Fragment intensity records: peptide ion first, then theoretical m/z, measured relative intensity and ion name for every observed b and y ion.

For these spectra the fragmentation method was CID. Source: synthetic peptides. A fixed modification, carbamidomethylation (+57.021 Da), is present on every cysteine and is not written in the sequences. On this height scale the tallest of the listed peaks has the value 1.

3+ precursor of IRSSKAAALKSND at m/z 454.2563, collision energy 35
134.045: 0.032 y_1+
232.111: 0.004 y_4++
248.088: 0.022 y_2+
270.192: 0.074 b_2+
286.679: 0.193 b_5++
288.653: 0.011 y_5++
322.198: 0.961 b_6++
324.172: 0.034 y_6++
335.120: 0.123 y_3+
357.716: 0.562 b_7++
359.690: 0.081 y_7++
393.235: 0.354 b_8++
395.209: 0.237 y_8++
444.257: 0.308 b_4+
449.777: 0.051 b_9++
459.256: 0.018 y_9++
463.215: 0.196 y_4+
502.772: 0.023 y_10++
513.825: 0.302 b_10++
546.288: 0.062 y_11++
557.341: 0.136 b_11++
572.352: 1.000 b_5+
576.299: 0.626 y_5+
614.362: 0.486 b_12++
624.339: 0.059 y_12++
643.389: 0.258 b_6+
647.336: 0.775 y_6+
714.426: 0.043 b_7+
718.373: 0.542 y_7+
785.463: 0.020 b_8+
789.410: 0.148 y_8+
898.547: 0.033 b_9+
917.505: 0.001 y_9+
1026.642: 0.002 b_10+

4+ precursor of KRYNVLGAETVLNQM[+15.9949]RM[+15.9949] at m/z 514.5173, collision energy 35
150.094: 0.016 b_3+++
166.053: 0.035 y_1+
221.131: 0.005 b_5+++
235.099: 0.010 y_3++
258.826: 0.008 b_6+++
277.833: 0.006 b_7+++
285.203: 0.009 b_2+
299.128: 0.026 y_4++
301.512: 0.007 b_8+++
322.154: 0.052 y_2+
331.193: 0.009 b_5++
344.526: 0.006 b_9+++
356.149: 0.125 y_5++
378.208: 0.053 b_10+++
387.735: 0.033 b_6++
411.231: 0.073 b_11+++
412.691: 0.150 y_6++
416.245: 0.010 b_7++
448.267: 0.021 b_3+
462.225: 0.041 y_7++
469.190: 0.113 y_3+
486.940: 0.118 b_13+++
516.285: 0.001 b_9++
529.626: 0.096 b_14+++
562.310: 0.053 b_4+
566.809: 0.274 b_10++
577.271: 0.030 y_9++
578.638: 0.103 b_15+++
597.248: 0.157 y_4+
616.343: 1.000 b_11++
630.672: 0.175 b_16+++
641.300: 0.033 y_11++
661.378: 0.021 b_5+
672.885: 0.334 b_12++
697.842: 0.059 y_12++
711.291: 0.188 y_5+
729.907: 0.062 b_13++
747.376: 0.005 y_13++
774.462: 0.006 b_6+
793.936: 0.016 b_14++
804.398: 0.009 y_14++
824.375: 0.040 y_6+
831.484: 0.004 b_7+
867.454: 0.001 b_15++
902.521: 0.002 b_8+
923.444: 0.003 y_7+
945.504: 0.002 b_16++
1024.491: 0.001 y_8+
1031.563: 0.001 b_9+

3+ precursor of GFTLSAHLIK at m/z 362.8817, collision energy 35
147.113: 0.007 y_1+
187.144: 0.007 y_3++
205.097: 0.127 b_2+
255.674: 0.004 y_4++
260.197: 0.006 y_2+
291.192: 0.014 y_5++
306.145: 0.025 b_3+
334.708: 0.047 y_6++
373.281: 0.025 y_3+
391.250: 0.117 y_7++
414.224: 0.004 b_8++
419.229: 0.004 b_4+
441.774: 1.000 y_8++
470.766: 0.020 b_9++
506.261: 0.013 b_5+
510.340: 0.002 y_4+
515.308: 0.002 y_9++
577.298: 0.001 b_6+
581.377: 0.012 y_5+
668.409: 0.020 y_6+
781.493: 0.003 y_7+

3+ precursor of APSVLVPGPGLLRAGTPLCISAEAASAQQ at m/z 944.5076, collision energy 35
275.135: 0.040 y_2+
346.172: 0.063 y_3+
355.198: 0.055 b_4+
433.204: 0.188 y_4+
468.282: 0.124 b_5+
504.241: 0.155 y_5+
567.350: 0.753 b_6+
575.278: 0.177 y_6+
629.388: 0.162 b_13++
664.403: 0.113 b_7+
693.417: 0.153 b_15++
704.321: 0.187 y_7+
721.424: 0.071 b_8+
743.941: 1.000 b_16++
775.358: 0.154 y_8+
792.467: 0.093 b_17++
818.477: 0.069 b_9+
849.009: 0.287 b_18++
862.390: 0.543 y_9+
865.928: 0.226 y_17++
875.499: 0.067 b_10+
922.470: 0.421 y_18++
929.024: 0.317 b_19++
975.474: 0.138 y_10+
979.012: 0.035 y_19++
988.583: 0.108 b_11+
1007.523: 0.022 y_20++
1029.082: 0.143 b_21++
1056.049: 0.099 y_21++
1064.601: 0.375 b_22++
1084.560: 0.128 y_22++
1101.667: 0.119 b_12+
1135.505: 0.296 y_11+
1239.163: 0.087 y_25++
1248.589: 0.077 y_12+
1257.768: 0.103 b_13+
1288.697: 0.044 y_26++
1328.805: 0.049 b_14+
1332.213: 0.030 y_27++
1345.642: 0.399 y_13+
1380.739: 0.015 y_28++
1385.826: 0.035 b_15+
1446.689: 0.037 y_14+
1486.874: 0.023 b_16+
1503.711: 0.025 y_15+
1574.748: 0.055 y_16+
1583.927: 0.010 b_17+
1697.011: 0.003 b_18+
1730.849: 0.008 y_17+
1957.017: 0.002 y_19+

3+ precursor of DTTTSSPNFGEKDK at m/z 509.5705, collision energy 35
147.113: 0.003 y_1+
195.621: 0.003 y_3++
217.082: 0.160 b_2+
260.142: 0.002 y_4++
262.140: 0.005 y_2+
288.653: 0.004 y_5++
318.130: 0.018 b_3+
362.187: 0.013 y_6++
390.235: 0.015 y_3+
419.177: 0.039 b_4+
419.209: 0.039 y_7++
467.735: 0.082 y_8++
506.209: 0.001 b_5+
511.251: 0.003 y_9++
519.277: 0.004 y_4+
576.299: 0.023 y_5+
593.241: 0.012 b_6+
605.291: 0.409 y_11++
655.815: 1.000 y_12++
690.294: 0.016 b_7+
690.799: 0.016 b_13++
706.339: 0.012 y_13++
723.367: 0.011 y_6+
804.337: 0.002 b_8+
837.410: 0.005 y_7+
934.463: 0.002 y_8+
951.405: 0.001 b_9+
1008.427: 0.001 b_10+
1021.495: 0.001 y_9+
1108.527: 0.001 y_10+

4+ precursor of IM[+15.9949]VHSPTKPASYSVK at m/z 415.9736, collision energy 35
147.113: 0.068 y_1+
167.110: 0.004 y_3++
246.181: 0.027 y_2+
248.642: 0.010 y_4++
249.131: 0.095 b_4++
261.127: 0.102 b_2+
292.647: 0.348 b_5++
293.836: 0.055 y_8+++
304.165: 0.034 b_8+++
327.519: 0.041 y_9+++
333.213: 0.056 y_3+
336.516: 0.014 b_9+++
341.173: 0.021 b_6++
359.869: 0.359 y_10+++
360.195: 0.359 b_3+
360.195: 0.359 b_10+++
376.203: 0.426 y_7++
388.880: 0.565 y_11+++
389.206: 0.565 b_11+++
391.697: 0.110 b_7++
434.566: 0.077 y_12+++
440.250: 0.040 y_8++
443.560: 0.022 b_12+++
455.744: 0.132 b_8++
467.589: 0.554 y_13+++
472.571: 0.060 b_13+++
490.774: 0.186 y_9++
496.277: 0.095 y_4+
497.254: 0.275 b_4+
505.594: 0.265 b_14+++
516.601: 0.557 y_14+++
539.301: 1.000 y_10++
539.789: 1.000 b_10++
582.817: 0.147 y_11++
583.305: 0.199 b_11++
583.309: 0.199 y_5+
584.286: 0.120 b_5+
651.346: 0.084 y_12++
654.346: 0.036 y_6+
664.837: 0.013 b_12++
681.339: 0.033 b_6+
708.353: 0.081 b_13++
751.398: 0.182 y_7+
757.887: 0.001 b_14++
774.398: 0.002 y_14++
782.387: 0.019 b_7+
879.493: 0.013 y_8+
910.482: 0.002 b_8+
980.541: 0.006 y_9+
1077.594: 0.001 y_10+
1078.571: 0.002 b_10+

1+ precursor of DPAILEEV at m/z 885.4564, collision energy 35
247.129: 0.001 y_2+
284.124: 0.037 b_3+
376.171: 0.003 y_3+
397.208: 0.098 b_4+
489.255: 0.037 y_4+
510.292: 0.178 b_5+
602.340: 0.034 y_5+
639.335: 0.452 b_6+
673.377: 0.012 y_6+
768.377: 1.000 b_7+
770.429: 0.042 y_7+

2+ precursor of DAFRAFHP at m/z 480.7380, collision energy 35
187.071: 0.008 b_2+
236.121: 0.005 y_4++
253.130: 0.020 y_2+
281.143: 0.002 b_5++
314.172: 0.005 y_5++
334.140: 0.004 b_3+
354.677: 0.004 b_6++
387.706: 0.012 y_6++
423.206: 1.000 b_7++
423.224: 1.000 y_7++
471.235: 0.084 y_4+
490.241: 0.008 b_4+
561.278: 0.017 b_5+
627.336: 0.010 y_5+
708.346: 0.206 b_6+
774.405: 0.007 y_6+
845.405: 0.305 b_7+
845.442: 0.305 y_7+

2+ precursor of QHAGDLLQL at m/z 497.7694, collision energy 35
255.109: 0.001 b_5++
260.160: 0.147 y_2+
266.125: 0.006 b_2+
311.651: 0.010 b_6++
337.162: 0.010 b_3+
368.193: 0.290 b_7++
373.245: 0.038 y_3+
394.183: 0.004 b_4+
432.222: 1.000 b_8++
433.740: 0.010 y_8++
486.329: 0.014 y_4+
509.210: 0.014 b_5+
601.356: 0.002 y_5+
622.294: 0.186 b_6+
658.377: 0.004 y_6+
729.414: 0.008 y_7+
735.378: 0.388 b_7+
863.437: 0.094 b_8+
866.473: 0.001 y_8+

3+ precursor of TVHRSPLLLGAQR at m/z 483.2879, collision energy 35
152.092: 0.001 y_2++
175.119: 0.023 y_1+
201.123: 0.083 b_2+
216.122: 0.019 y_4++
247.645: 0.006 b_4++
272.664: 0.086 y_5++
291.161: 0.017 b_5++
303.178: 0.028 y_2+
329.206: 0.052 y_6++
338.182: 0.318 b_3+
339.688: 0.031 b_6++
374.215: 0.212 y_3+
396.230: 0.350 b_7++
431.236: 0.932 y_4+
434.274: 0.053 y_8++
452.772: 0.592 b_8++
477.790: 0.133 y_9++
494.283: 0.027 b_4+
509.314: 0.580 b_9++
537.825: 0.077 b_10++
544.320: 0.467 y_5+
555.841: 0.109 y_10++
573.343: 0.032 b_11++
581.315: 0.033 b_5+
624.370: 1.000 y_11++
637.372: 0.022 b_12++
657.404: 0.161 y_6+
673.904: 0.009 y_12++
678.368: 0.011 b_6+
770.488: 0.012 y_7+
791.452: 0.089 b_7+
867.541: 0.015 y_8+
904.536: 0.098 b_8+
954.573: 0.002 y_9+
1017.620: 0.002 b_9+
1074.642: 0.001 b_10+
1145.679: 0.001 b_11+

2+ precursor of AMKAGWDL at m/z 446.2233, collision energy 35
132.102: 0.038 y_1+
203.085: 0.180 b_2+
230.123: 0.004 b_5++
247.129: 0.126 y_2+
323.163: 0.007 b_6++
331.180: 0.059 b_3+
345.184: 0.006 y_6++
380.676: 0.172 b_7++
402.217: 0.057 b_4+
410.705: 0.056 y_7++
433.208: 0.046 y_3+
459.238: 0.043 b_5+
490.230: 0.025 y_4+
561.267: 0.193 y_5+
645.318: 0.168 b_6+
689.362: 1.000 y_6+
760.345: 0.315 b_7+
820.402: 0.053 y_7+

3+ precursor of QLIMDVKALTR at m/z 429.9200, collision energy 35
138.587: 0.001 y_2++
175.119: 0.009 y_1+
195.129: 0.002 y_3++
230.648: 0.009 y_4++
242.150: 0.008 b_2+
276.167: 0.015 y_2+
294.695: 0.038 y_5++
344.229: 1.000 y_6++
355.234: 0.006 b_3+
389.251: 0.023 y_3+
401.743: 0.163 y_7++
414.736: 0.006 b_7++
450.255: 0.002 b_8++
460.288: 0.103 y_4+
467.263: 0.194 y_8++
486.274: 0.003 b_4+
523.805: 0.101 y_9++
557.320: 0.002 b_10++
580.347: 0.007 y_10++
588.383: 0.014 y_5+
601.301: 0.058 b_5+
687.451: 0.001 y_6+
700.370: 0.003 b_6+
802.478: 0.001 y_7+
828.465: 0.001 b_7+
899.502: 0.001 b_8+